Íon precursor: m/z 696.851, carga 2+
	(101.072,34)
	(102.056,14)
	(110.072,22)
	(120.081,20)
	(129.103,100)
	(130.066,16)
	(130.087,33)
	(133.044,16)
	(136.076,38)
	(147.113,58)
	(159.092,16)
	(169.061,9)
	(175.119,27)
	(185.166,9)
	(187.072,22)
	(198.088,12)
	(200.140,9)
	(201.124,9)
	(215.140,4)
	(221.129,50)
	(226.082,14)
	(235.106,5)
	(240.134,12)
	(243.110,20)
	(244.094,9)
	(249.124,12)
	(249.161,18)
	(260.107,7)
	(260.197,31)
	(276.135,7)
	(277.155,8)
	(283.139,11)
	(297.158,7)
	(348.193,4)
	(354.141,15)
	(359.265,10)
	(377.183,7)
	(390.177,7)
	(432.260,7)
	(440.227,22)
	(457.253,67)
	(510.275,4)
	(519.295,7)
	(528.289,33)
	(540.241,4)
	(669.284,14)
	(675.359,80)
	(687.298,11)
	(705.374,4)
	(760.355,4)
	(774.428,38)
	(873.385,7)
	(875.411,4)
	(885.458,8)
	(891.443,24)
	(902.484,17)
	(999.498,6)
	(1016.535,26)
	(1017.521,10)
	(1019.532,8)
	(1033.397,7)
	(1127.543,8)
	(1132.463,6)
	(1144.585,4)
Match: TFQNQVFAPGQR
Reliability: 99%
Mods: none | Elemental formula: C62H93N19O18 | Calculated monoisotopic mass: 1391.6946 Da | Intensity explained: 41% | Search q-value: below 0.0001 | Taxon: Neurospora crassa | Precursor neutral mass: 1391.687 Da | Residues whose order the peaks leave open: T1-F2, P9-Q11
Peak assignments:
m/z 101.072: immonium Q
m/z 120.081: immonium F
m/z 175.119: y1
m/z 221.129: a2
m/z 249.124: b2
m/z 283.139: int(PGQ)
m/z 377.183: b3
m/z 390.177: int(FQN)
m/z 440.227: y4-NH3
m/z 457.253: y4
m/z 528.289: y5
m/z 675.359: y6
m/z 774.428: y7
m/z 885.458: y8-NH3
m/z 902.484: y8
m/z 999.498: y9-NH3
m/z 1016.535: y9
m/z 1144.585: y10

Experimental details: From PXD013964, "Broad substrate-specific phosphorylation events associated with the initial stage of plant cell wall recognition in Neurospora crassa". Sample from Neurospora crassa. The sample: strain: FGSC 2489; genotype: wild type; medium: Vogel's salts, pre-grown on 2% sucrose; treatment: cellobiose; dose: 0.5%; time: 2 minute. Digested with trypsin. The instrument used was Q Exactive.